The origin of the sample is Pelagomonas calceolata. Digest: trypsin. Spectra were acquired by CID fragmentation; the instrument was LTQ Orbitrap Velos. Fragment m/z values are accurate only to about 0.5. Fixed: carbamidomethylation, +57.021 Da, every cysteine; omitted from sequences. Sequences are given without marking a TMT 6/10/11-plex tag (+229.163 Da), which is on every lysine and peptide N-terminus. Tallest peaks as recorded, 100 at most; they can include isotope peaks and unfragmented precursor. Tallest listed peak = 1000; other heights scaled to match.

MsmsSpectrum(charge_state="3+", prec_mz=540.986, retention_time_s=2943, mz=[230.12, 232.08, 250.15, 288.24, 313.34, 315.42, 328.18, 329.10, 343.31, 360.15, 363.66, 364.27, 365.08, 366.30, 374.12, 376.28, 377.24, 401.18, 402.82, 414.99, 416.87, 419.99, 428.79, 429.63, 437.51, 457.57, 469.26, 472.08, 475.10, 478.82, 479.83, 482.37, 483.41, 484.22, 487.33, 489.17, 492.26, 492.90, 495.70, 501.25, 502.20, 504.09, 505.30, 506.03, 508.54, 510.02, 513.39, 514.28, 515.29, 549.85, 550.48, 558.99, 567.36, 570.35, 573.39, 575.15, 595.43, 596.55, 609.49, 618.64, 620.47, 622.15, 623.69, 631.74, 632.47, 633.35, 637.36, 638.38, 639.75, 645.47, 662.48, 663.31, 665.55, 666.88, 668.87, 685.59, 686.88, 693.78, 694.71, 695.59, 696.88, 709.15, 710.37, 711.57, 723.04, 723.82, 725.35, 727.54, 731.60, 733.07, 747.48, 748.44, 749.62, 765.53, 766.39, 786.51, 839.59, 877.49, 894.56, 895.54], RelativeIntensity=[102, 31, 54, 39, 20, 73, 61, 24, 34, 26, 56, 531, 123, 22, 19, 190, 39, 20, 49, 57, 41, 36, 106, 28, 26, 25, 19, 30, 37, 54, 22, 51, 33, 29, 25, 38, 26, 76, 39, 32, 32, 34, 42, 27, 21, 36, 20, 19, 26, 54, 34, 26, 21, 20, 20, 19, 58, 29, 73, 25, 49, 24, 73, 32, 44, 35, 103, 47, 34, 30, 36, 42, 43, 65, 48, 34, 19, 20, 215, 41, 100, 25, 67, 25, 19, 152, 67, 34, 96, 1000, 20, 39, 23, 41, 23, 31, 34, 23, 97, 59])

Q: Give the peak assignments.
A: b1+ (343.31); b4++ (364.27); y1+ (376.28); y1+ isotope (377.24); b5++ (428.79); y3+ (637.36); y3+ isotope (638.38); b4+ (727.54); y4+ (765.53); y4+ isotope (766.39); y5+ (894.56); y5+ isotope (895.54)

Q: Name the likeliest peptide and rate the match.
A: IRLDEQNFK
How sure: 0.99

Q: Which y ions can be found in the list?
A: y1, y3, y4 and y5.

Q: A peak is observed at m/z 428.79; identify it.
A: Ion b5++ is the peak at m/z 428.79: the first 5 residues (IRLDE), charge 2+.

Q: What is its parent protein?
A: Rieske domain-containing protein (PECAL_2P02240, A0A8J2WYU7), residues 561 to 569.

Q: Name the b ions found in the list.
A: b1, b4 and b5.